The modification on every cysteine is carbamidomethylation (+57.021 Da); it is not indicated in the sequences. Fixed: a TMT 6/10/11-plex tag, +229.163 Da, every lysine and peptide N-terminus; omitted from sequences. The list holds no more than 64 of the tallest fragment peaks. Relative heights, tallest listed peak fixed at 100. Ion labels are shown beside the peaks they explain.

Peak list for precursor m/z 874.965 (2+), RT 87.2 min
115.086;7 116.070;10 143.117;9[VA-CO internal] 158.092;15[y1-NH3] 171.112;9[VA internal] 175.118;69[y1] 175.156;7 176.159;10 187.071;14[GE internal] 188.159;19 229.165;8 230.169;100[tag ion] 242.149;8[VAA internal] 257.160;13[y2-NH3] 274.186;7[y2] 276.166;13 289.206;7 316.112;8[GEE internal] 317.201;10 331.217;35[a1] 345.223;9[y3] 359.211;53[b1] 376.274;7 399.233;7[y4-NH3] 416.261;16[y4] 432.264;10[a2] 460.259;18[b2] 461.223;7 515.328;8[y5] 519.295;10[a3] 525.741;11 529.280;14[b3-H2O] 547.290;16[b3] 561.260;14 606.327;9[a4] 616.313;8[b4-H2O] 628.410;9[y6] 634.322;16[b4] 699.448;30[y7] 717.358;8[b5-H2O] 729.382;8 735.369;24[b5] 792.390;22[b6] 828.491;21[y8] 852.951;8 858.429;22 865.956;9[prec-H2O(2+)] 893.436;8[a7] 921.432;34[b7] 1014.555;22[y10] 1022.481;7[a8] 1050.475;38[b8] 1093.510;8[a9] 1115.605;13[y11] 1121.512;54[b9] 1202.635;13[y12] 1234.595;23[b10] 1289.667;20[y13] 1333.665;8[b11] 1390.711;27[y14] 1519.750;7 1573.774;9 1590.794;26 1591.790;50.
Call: ETSSTGEEALVAAVR
Confidence: 0.99
Could also be: n/a
PTMs: only the fixed ones
Theoretical neutral mass: 1747.9155 Da
Intensity explained: 77%
Species: Homo sapiens
Measured neutral mass: 1747.915 Da
Order not fixed by the main ion series: none

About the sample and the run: In terms of species, the sample is from Homo sapiens. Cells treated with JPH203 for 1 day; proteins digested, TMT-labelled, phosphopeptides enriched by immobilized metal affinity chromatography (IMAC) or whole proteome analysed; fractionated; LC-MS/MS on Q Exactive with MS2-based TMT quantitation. The sample: strain: KKU-213; material: biliary tract cancer cells; extract: whole proteome. Protease for the digest: trypsin. MS/MS acquired on Q Exactive.